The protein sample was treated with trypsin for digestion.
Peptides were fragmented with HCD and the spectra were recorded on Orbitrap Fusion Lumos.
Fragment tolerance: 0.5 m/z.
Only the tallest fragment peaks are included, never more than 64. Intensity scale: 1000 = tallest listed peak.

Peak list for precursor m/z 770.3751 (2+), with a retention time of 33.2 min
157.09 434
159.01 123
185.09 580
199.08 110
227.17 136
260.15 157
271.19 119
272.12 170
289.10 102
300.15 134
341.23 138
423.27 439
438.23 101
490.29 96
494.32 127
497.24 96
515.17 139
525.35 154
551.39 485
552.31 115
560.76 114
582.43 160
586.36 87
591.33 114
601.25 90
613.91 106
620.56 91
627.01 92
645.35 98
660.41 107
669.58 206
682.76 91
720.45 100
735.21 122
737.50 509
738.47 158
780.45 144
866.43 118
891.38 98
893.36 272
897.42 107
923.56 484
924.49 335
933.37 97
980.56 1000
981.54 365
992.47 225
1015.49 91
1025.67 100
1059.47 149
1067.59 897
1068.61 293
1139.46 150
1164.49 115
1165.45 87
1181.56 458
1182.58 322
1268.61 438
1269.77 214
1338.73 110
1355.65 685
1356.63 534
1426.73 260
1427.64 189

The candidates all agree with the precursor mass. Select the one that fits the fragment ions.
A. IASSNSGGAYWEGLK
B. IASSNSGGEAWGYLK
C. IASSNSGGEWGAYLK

C
Per candidate, the matched b and y ions number 14 for A, 16 for B and 18 for C.

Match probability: 99%
Matched peaks: 157.09 a2, 159.01 imm(W), 185.09 b2, 260.15 y2, 272.12 b3, 341.23 b4-H2O, 423.27 y3, 494.32 y4, 551.39 y5, 552.31 y5 M+1, 582.43 y11-H2O^2, 591.33 y11^2, 720.45 y6-NH3, 737.50 y6, 738.47 y6 M+1, 866.43 y7, 923.56 y8, 924.49 y8 M+1, 980.56 y9, 981.54 y9 M+1, 1067.59 y10, 1068.61 y10 M+1, 1181.56 y11, 1182.58 y11 M+1, 1268.61 y12, 1269.77 y12 M+1, 1355.65 y13, 1356.63 y13 M+1, 1426.73 y14, 1427.64 y14 M+1